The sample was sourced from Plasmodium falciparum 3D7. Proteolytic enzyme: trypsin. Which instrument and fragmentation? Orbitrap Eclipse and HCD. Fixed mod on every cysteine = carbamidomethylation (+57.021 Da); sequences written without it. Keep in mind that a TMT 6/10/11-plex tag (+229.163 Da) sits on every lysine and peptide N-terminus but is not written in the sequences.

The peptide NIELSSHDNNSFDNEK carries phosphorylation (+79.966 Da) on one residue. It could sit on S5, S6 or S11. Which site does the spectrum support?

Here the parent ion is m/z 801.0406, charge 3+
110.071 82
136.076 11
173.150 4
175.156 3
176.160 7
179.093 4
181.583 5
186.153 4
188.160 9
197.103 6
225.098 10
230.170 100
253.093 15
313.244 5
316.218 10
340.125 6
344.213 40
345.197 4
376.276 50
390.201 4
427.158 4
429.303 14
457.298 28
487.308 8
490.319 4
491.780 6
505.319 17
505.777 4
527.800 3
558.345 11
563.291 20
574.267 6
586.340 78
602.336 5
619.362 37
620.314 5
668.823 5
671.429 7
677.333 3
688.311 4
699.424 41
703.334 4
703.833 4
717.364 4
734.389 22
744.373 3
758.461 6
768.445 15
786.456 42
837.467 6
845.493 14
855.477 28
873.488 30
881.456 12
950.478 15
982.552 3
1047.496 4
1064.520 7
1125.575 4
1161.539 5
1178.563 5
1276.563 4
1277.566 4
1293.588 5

Placement on S11 fits b8(2+) at 563.291, b9(2+) at 620.314 and b6 at 873.488; placement on S6 does not. S11 accounts for b8(2+) at 563.291, b5 at 786.456 and b6 at 873.488, which S5 cannot do. Site: S11. Peptide: NIELSSHDNNS[Phospho]FDNEK.

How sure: secure
Identified fragments:
mz,ion
110.071,H immonium
197.103,int(SH-CO)
225.098,int(SH)
230.170,tag ion
253.093,int(HD)
316.218,a1
340.125,int(SHD)
344.213,b1
376.276,y1
427.158,int(SSHD)
429.303,a2
457.298,b2
487.308,y2-H2O
505.319,y2
505.777,b7(2+)
558.345,a3
563.291,b8(2+)
586.340,b3
602.336,y3-NH3
619.362,y3
620.314,b9(2+)
668.823,b10-NH3(2+)
671.429,a4
677.333,b10(2+)
699.424,b4
717.364,y4-NH3
734.389,y4
758.461,a5
768.445,b5-H2O
786.456,b5
845.493,a6
855.477,b6-H2O
873.488,b6
881.456,y5
950.478,y6-H3PO4
1064.520,y7-H3PO4
1125.575,b8
1178.563,y8-H3PO4
1293.588,y9-H3PO4